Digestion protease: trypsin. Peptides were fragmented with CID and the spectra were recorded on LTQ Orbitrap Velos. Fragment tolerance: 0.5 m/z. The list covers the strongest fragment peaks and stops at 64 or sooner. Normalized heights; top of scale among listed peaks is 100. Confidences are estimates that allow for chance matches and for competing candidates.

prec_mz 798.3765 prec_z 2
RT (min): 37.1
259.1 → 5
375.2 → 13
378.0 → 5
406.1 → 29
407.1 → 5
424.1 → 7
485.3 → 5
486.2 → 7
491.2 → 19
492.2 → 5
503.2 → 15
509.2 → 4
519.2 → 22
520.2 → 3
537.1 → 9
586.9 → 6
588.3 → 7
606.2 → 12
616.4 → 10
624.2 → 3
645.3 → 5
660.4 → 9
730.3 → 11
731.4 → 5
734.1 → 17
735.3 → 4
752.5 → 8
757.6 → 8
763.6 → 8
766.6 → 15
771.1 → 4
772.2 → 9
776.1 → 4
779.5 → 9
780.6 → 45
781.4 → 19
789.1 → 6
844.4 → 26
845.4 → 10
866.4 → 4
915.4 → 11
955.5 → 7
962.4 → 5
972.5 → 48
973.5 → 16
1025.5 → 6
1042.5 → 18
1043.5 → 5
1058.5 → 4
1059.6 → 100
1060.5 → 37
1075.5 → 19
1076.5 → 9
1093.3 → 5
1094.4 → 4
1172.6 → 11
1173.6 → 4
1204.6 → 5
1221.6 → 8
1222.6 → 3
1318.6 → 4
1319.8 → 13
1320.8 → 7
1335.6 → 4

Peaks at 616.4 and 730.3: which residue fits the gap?
The difference is 113.9, which corresponds to asparagine (N), residue mass 114.0.

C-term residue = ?
K (lysine).

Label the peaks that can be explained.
{"b2-18": 259.1, "y3": 375.2, "b3-18": 406.1, "b3": 424.1, "y4-18": 485.3, "y4-17": 486.2, "y4": 503.2, "a4": 509.2, "b4-18": 519.2, "b4": 537.1, "y11(2+)": 586.9, "b5-18": 606.2, "y5": 616.4, "b5": 624.2, "y12(2+)": 660.4, "y6": 730.3, "y6 isotope": 731.4, "y13(2+)": 734.1, "y7": 844.4, "y7 isotope": 845.4, "b8": 866.4, "y8": 915.4, "y9-17": 955.5, "b9-18": 962.4, "y9": 972.5, "y9 isotope": 973.5, "y10-17": 1042.5, "y10-17 isotope": 1043.5, "y10": 1059.6, "y10 isotope": 1060.5, "b10-18": 1075.5, "b10-18 isotope": 1076.5, "y11": 1172.6, "y11 isotope": 1173.6, "b11-17": 1204.6, "b11": 1221.6, "b11 isotope": 1222.6, "b12-17": 1318.6, "y12": 1319.8, "y12 isotope": 1320.8, "b12": 1335.6}

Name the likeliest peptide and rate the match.
EM[+15.9949]FISGANNLQNNK - secure, 99%